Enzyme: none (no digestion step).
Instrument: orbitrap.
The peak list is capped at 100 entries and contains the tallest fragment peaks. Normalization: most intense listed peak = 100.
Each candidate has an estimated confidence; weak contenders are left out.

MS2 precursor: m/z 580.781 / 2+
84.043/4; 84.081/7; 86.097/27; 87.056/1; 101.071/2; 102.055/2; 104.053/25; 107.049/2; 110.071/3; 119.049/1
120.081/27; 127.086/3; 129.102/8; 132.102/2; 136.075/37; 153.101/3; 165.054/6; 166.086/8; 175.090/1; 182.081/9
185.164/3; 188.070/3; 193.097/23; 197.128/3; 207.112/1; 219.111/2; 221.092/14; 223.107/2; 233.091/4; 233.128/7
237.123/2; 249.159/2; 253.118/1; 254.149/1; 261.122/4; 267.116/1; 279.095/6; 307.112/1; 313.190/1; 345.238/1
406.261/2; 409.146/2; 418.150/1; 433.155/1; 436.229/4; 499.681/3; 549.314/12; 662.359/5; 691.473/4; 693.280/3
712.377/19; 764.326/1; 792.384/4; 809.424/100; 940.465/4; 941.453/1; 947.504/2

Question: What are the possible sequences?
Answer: GYMPYLNRF (confidence 0.99)

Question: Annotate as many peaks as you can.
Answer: imm(L/I) at 86.097, imm(N) at 87.056, imm(M) at 104.053, imm(F) at 120.081, imm(Y) at 136.075, y1 at 166.086, a2 at 193.097, b2 at 221.092, int. PY-CO at 233.128, int. PY at 261.122, y3 at 436.229, y4 at 549.314, y5 at 712.377, y6 at 809.424, y7 at 940.465

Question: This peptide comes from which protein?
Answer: Switch-associated protein 70 (SWAP70, Q9UH65), residues 68 to 76.

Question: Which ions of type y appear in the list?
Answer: y1, y3, y4, y5, y6 and y7.